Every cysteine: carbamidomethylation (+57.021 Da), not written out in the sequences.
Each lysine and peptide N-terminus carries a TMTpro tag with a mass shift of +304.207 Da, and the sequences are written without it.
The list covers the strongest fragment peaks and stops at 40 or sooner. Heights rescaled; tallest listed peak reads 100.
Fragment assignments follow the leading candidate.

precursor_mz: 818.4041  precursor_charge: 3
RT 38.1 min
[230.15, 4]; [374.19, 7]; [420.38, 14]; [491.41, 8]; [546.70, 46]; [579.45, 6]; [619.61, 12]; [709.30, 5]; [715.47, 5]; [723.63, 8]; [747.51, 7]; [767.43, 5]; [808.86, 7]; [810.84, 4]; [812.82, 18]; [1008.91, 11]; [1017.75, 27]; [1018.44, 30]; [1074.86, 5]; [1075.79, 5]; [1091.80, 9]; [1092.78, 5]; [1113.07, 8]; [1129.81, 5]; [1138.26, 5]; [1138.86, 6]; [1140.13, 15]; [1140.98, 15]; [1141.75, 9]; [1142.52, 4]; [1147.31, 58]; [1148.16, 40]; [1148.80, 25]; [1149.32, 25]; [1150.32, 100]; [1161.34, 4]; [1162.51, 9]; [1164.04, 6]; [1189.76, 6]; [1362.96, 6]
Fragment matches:
579.45,y4
1091.80,y8
546.70,y8++
723.63,y12++
810.84,y14++
1017.75,y18++
420.38,b1
491.41,b2
619.61,b3
747.51,b4
1362.96,b11
1075.79,b17++
1140.13,b18++
1074.86,y8-NH3
1189.76,y9-NH3
1148.80,a9
1008.91,y18-H2O++ or b7
812.82,p-H2O+++
1092.78,y8 isotope
Interpretation: DAQQSSSPAADNLREQFER
Confidence: 99%
PTMs: only the fixed ones; Formula: C95[13C]7H162N30[15N]2O38; Monoisotopic mass: 2452.1903 Da; Precursor mass error: +0.1 ppm; Intensity explained: 40%; Bonds covered: 10 of 18; From protein: Ubiquitin conjugation factor E4 A (Ube4a, E9Q735); Organism: Mus musculus; Observed mass: 2452.190 Da; Order taken from the database: P8-D11, N12-E15, Q16-F17

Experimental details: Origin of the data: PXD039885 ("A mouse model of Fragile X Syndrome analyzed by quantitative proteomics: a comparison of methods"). The sample was taken from Mus musculus. The digesting enzyme was trypsin. Instrument and fragmentation method: Orbitrap Eclipse, HCD. Fragments were measured at unit resolution, so match them within 0.5 m/z.